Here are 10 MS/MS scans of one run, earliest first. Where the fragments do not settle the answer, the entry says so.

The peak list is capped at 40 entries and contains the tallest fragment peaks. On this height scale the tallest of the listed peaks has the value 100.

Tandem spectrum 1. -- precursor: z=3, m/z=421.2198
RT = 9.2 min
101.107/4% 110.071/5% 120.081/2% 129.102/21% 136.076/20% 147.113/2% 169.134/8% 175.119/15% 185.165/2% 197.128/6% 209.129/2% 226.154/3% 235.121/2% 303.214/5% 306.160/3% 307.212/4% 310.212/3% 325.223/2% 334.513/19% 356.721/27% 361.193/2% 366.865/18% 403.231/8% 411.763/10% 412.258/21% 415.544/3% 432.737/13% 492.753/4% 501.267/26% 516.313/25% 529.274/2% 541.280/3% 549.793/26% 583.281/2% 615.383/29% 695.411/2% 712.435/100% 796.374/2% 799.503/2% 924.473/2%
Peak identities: 175.119 y1 +R | 303.214 y2 +K | 432.737 y6(2+) | 501.267 y7(2+) +H | 334.513 y7(3+) | 549.793 y8(2+) +P | 366.865 y8(3+) | 492.753 y7-17(2+) | 541.280 y8-17(2+) | 415.544 prec-17(3+) | 796.374 PHFREE internal | 101.107 imm K | 110.071 imm H | 120.081 imm F | 136.076 imm Y
Putative peptide: YPHFREEKR
How sure: 0.99
Apparently also in the isolation window: KPVLVER (2+, m/z 420.77): 226.154 b2 | 325.223 b3 | 403.231 y3 | 516.313 y4 | 615.383 y5 | 712.435 y6

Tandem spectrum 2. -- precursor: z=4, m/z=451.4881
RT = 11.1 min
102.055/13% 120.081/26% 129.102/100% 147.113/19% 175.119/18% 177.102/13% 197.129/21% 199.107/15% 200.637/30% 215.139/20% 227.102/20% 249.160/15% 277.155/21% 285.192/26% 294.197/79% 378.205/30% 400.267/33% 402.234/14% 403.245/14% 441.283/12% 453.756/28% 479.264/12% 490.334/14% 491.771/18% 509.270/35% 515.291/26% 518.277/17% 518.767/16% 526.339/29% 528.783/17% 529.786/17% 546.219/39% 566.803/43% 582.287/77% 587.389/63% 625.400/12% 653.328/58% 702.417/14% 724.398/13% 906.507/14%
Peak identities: 147.113 y1 +K | 490.334 y4 +SKK | 587.389 y5 +P | 294.197 y5(2+) | 702.417 y6 +D | 906.507 y8 +GF | 453.756 y8(2+) | 518.277 y9(2+) +E | 566.803 y10(2+) +P | 378.205 y10(3+) | 129.102 y1-18 | 285.192 y5-18(2+) | 509.270 y9-18(2+) | 582.287 b5-18 | 653.328 b6-18 | 102.055 a1 | 215.139 a2 | 199.107 PE-28 internal | 227.102 PE internal | 441.283 PSKK internal | 546.219 PEGFD internal | 120.081 imm F
Putative peptide: ELNKDAPEGFDPSKKK
How sure: 0.90

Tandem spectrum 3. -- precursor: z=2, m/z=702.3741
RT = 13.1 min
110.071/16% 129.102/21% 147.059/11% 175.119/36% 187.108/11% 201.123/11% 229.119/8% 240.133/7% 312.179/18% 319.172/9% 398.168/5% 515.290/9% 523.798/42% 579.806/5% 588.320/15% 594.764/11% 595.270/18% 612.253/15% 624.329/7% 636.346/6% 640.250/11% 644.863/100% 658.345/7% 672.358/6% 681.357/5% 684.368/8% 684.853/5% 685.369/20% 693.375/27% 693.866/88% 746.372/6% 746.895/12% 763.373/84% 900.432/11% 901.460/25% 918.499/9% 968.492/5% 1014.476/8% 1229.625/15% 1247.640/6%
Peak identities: 175.119 y1 +R | 918.499 y8 | 523.798 y9(2+) +K | 588.320 y10(2+) +E | 644.863 y11(2+) +L | 229.119 b2 +DL | 1229.625 b11 | 658.345 y5-17 | 901.460 y8-17 | 515.290 y9-17(2+) | 579.806 y10-17(2+) | 636.346 y11-17(2+) | 201.123 a2 | 693.375 prec-18(2+) | 693.866 prec-17(2+) | 187.108 SV internal
Putative peptide: DLEKGSVCLQRR
How sure: 0.90

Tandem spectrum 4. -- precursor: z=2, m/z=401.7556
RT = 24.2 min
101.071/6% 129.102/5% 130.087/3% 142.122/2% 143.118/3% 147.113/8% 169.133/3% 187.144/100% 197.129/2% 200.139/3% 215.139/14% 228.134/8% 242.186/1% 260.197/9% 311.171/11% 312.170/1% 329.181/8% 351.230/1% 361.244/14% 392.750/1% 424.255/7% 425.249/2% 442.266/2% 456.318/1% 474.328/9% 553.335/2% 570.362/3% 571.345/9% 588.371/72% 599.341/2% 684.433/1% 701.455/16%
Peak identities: 147.113 y1 +K | 260.197 y2 +L | 361.244 y3 +T | 474.328 y4 +L | 588.371 y5 +N | 701.455 y6 +L | 351.230 y6(2+) | 215.139 b2 +TL | 329.181 b3 +N | 442.266 b4 +L | 129.102 y1-18 | 130.087 y1-17 | 242.186 y2-18 | 456.318 y4-18 | 570.362 y5-18 | 571.345 y5-17 | 684.433 y6-17 | 197.129 b2-18 | 311.171 b3-18 | 424.255 b4-18 | 187.144 a2 | 392.750 prec-18(2+) | 200.139 LN-28 internal | 228.134 LN internal
Putative peptide: TLNLTLK
How sure: 0.99

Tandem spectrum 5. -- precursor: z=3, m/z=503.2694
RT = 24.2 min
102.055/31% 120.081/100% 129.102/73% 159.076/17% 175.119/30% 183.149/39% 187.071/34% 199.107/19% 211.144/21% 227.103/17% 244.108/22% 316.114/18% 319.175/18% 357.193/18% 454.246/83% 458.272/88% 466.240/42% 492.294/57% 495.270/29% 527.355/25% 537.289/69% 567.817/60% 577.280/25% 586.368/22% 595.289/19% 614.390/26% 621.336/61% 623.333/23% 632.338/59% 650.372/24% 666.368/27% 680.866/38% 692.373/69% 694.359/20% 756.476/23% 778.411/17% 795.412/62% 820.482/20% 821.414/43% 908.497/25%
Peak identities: 175.119 y1 +R | 458.272 y4 +PVS | 586.368 y5 +K | 756.476 y7 +GI | 567.817 y11(2+) | 632.338 y12(2+) +E | 680.866 y13(2+) +P | 454.246 y13(3+) | 623.333 y12-18(2+) | 102.055 imm E | 120.081 imm F
Putative peptide: FPESSGFGIKPVSR
How sure: 0.99
Apparently also in the isolation window: ADEAEGLFR (2+, m/z 504.24): 187.071 b2 | 316.114 b3 | 492.294 y4 | 621.336 y5 | 692.373 y6 | 821.414 y7

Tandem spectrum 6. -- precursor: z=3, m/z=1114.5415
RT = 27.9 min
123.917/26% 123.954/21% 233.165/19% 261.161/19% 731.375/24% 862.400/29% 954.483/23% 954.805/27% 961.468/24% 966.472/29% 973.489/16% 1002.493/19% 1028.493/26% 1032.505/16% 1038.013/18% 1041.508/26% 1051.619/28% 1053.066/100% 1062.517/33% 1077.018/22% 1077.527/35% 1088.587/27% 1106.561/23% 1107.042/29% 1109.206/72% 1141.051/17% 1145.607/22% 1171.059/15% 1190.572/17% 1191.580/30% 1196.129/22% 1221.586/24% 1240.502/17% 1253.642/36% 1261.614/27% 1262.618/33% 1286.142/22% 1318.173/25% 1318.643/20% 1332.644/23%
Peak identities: 862.400 y7 | 961.468 y8 +V | 1062.517 y9 +T | 1190.572 y10 +Q | 1261.614 y11 +A | 1332.644 y12 +A | 261.161 b2 +LF | 1002.493 b8 | 233.165 a2 | 1262.618 y11 13C
Putative peptide: LFADYYKTHEAQAEVDKAAQTVQETNNTR
How sure: 0.90

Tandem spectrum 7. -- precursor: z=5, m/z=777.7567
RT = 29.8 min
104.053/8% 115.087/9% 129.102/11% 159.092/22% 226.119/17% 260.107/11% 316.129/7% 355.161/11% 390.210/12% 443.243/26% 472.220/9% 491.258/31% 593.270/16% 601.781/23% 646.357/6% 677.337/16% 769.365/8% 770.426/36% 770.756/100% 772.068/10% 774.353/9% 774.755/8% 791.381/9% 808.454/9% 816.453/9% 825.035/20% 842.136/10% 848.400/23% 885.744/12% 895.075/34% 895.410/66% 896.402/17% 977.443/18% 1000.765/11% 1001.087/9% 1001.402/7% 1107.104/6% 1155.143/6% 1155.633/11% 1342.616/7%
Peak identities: 390.210 y3 +QSR | 491.258 y4 +T | 677.337 y5 +W | 791.381 y6 +N | 848.400 y7 +G | 977.443 y8 +E | 601.781 y10(2+) +PQ | 260.107 b2 +MQ | 825.035 b22(3+) | 895.075 b24(3+) +PI | 593.270 y10-17(2+) | 774.353 prec-17(5+) | 226.119 GPA internal | 355.161 PQE internal | 104.053 imm M | 159.092 imm W | 895.410 b24(3+) 13C
Putative peptide: MQFTHEIEQMCCVKKGCNHGPAPIPQEGNWTQSR
How sure: 0.90

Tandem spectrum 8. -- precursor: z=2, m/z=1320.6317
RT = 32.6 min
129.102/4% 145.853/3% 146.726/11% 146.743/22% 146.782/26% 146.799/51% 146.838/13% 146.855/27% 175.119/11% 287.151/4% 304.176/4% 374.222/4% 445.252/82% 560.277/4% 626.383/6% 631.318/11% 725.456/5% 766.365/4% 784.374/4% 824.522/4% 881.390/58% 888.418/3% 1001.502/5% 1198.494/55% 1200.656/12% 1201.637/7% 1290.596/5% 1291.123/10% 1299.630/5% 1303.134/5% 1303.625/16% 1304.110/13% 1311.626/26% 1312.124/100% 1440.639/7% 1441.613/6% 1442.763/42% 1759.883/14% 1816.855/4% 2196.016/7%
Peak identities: 175.119 y1 +R | 374.222 y4 +AGA | 445.252 y5 +A | 560.277 y6 +D | 631.318 y7 +A | 888.418 y9 +QE | 1001.502 y10 +L | 1200.656 y12 +AK | 1442.763 y14 +LE | 1759.883 y17 +MAD | 304.176 b2 +FR | 766.365 b6 | 881.390 b7 +D | 1198.494 b10 +MAD | 1440.639 b12 +LE | 2196.016 b19 | 287.151 b2-17 | 1311.626 prec-18(2+) | 1312.124 prec-17(2+)
Putative peptide: FRYANNDMADLEAKLQEADAAGAR
How sure: 0.99

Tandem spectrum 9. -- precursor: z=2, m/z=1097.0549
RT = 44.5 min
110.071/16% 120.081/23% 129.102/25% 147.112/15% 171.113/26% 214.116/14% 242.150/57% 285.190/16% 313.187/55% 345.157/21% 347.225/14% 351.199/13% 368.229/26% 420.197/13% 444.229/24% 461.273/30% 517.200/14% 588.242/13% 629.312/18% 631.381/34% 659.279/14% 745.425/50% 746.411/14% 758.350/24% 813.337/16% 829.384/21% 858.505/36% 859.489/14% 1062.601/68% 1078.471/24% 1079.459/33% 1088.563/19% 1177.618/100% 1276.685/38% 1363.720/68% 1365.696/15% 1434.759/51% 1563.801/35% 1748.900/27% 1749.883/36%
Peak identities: 147.112 y1 +K | 347.225 y3 +SL | 461.273 y4 +N | 631.381 y6 +GL | 745.425 y7 +N | 858.505 y8 +L | 1062.601 y10 +GF | 1177.618 y11 +D | 1276.685 y12 +V | 1363.720 y13 +S | 1434.759 y14 +A | 1563.801 y15 +E | 1748.900 y17 +GQ | 171.113 b2 +VA | 242.150 b3 +A | 313.187 b4 +A | 444.229 b5 +M | 629.312 b7 +GQ | 758.350 b8 +E | 829.384 b9 +A | 129.102 y1-18 | 285.190 a4 | 345.157 AAAM internal | 120.081 imm F
Putative peptide: VAAAMGQEASVDGFLNGLNSLK via the M+1 peak
How sure: 0.90

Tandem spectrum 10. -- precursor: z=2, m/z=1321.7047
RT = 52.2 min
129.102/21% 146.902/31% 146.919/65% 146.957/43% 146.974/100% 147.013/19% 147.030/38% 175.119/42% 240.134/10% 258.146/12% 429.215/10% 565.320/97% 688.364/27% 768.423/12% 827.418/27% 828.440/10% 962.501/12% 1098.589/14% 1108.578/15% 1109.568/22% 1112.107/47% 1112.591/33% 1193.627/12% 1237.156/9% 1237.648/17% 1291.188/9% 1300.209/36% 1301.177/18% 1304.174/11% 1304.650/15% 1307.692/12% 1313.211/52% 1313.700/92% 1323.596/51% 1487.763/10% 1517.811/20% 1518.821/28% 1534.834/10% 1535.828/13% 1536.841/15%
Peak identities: 175.119 y1 +R | 565.320 y4 +SFR | 827.418 y6 +FD | 1534.834 y13 | 258.146 b3 +VAS | 1108.578 b10 | 1193.627 y10-18 | 1307.692 y11-17 | 1517.811 y13-17 | 240.134 b3-18 | 962.501 b9-18 | 1313.211 prec-17(2+) | 688.364 PFTTLQ internal | 1518.821 y13-17 13C | 1535.828 y13 13C | 1536.841 y13 13C2
Putative peptide: VASYPFTTLQPIIGVVEFDSFRR
How sure: 0.60

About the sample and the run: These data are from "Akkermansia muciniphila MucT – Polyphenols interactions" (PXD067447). The sample was obtained from Akkermansia muciniphila ATCC BAA-835. The sample: strain: MucT (ATCC BAA-835); material: cells; medium: basal medium; treatment: vehicle control; time: 12 h. Digest: trypsin. Instrument: Orbitrap Exploris 480; fragmentation: HCD.